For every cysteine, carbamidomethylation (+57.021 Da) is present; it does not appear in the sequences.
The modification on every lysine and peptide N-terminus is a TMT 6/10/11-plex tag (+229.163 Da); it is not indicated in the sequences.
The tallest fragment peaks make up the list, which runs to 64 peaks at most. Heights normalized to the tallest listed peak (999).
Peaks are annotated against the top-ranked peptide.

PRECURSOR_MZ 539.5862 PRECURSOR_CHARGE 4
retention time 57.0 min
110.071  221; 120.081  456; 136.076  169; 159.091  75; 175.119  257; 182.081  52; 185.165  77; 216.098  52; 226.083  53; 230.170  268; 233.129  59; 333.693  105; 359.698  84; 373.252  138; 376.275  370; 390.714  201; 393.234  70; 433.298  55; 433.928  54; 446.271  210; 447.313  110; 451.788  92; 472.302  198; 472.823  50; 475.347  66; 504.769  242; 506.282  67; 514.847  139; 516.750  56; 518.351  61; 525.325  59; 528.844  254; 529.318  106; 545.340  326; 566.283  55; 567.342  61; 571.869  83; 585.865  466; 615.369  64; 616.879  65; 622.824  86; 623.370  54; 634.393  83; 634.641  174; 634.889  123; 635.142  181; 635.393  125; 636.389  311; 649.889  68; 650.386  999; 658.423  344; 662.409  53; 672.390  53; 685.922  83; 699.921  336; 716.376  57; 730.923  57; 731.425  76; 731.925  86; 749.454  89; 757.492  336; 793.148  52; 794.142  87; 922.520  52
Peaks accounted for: {"175.12": "y1", "446.27": "y4", "545.34": "y5", "658.42": "y6", "757.49": "y7", "373.25": "b3 2+", "472.30": "b5 2+", "528.84": "b6 2+", "585.87": "b7 2+", "650.39": "b8 2+", "699.92": "b9 2+", "749.45": "b10 2+", "230.17": "tag ion"}
Rank 1: ASKPTLNEVVIVSAIR
Reliability: near certain
Mods: only the fixed ones
Monoisotopic mass: 2154.3142 Da
Error: +0.7 ppm
Share of listed intensity explained: 44%
Cleavages seen: 10 of 15
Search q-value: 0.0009
From protein: Acetyl-CoA acetyltransferase, mitochondrial (Acat1, Q8QZT1)
Protein positions: 31-46
Organism: Mus musculus
Neutral mass: 2154.316 Da

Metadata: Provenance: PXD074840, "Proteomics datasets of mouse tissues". Sample species: Mus musculus. Sample conditions: strain: C57BL/6N; sex: male and female mixed in TMT set. The proteins were cleaved with trypsin. Setup: Orbitrap Exploris 240, HCD.